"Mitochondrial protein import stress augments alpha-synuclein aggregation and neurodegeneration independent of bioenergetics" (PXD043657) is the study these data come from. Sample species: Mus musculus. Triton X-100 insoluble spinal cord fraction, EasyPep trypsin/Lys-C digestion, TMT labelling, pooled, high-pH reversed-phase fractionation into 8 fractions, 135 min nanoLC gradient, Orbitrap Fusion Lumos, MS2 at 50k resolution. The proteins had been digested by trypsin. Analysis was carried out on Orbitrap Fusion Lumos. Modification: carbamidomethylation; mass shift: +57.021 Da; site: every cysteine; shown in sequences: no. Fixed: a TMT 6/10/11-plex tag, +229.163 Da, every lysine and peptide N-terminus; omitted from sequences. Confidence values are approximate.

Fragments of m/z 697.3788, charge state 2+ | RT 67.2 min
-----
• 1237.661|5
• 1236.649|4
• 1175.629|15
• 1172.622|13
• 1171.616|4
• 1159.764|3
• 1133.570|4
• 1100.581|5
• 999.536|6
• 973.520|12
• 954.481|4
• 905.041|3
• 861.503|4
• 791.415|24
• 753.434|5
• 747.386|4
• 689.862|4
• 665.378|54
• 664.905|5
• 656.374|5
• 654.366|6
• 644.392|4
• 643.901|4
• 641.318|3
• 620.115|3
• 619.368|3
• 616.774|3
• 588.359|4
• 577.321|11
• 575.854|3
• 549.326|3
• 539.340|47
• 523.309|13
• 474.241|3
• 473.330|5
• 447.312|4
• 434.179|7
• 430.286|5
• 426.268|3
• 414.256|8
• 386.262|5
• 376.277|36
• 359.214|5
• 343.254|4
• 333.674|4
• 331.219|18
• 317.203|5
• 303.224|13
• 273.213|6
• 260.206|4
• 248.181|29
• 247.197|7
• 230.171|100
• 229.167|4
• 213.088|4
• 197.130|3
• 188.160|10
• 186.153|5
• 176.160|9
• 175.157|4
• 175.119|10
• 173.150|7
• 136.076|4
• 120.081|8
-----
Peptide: TM(+15.99)YVDYK - 0.99
PTMs: oxidation on M2 | Molecular formula: C58[13C]8H102N10[15N]2O18S | Calculated mass: 1392.7365 Da | Share of listed intensity explained: 54% | Protein's organism: Mus musculus | Precursor neutral mass: 1392.743 Da | Residues whose order the peaks leave open: M2-Y3
Fragment assignments:
376.277 y1
539.340 y2
654.366 y3
753.434 y4
331.219 b1
641.318 b3
999.536 y6-CH4SO
414.256 b2-CH4SO
577.321 b3-CH4SO
791.415 b5-CH4SO
954.481 b6-CH4SO
303.224 a1
665.378 precursor-CH4SO++
136.076 imm. Y
230.171 tag ion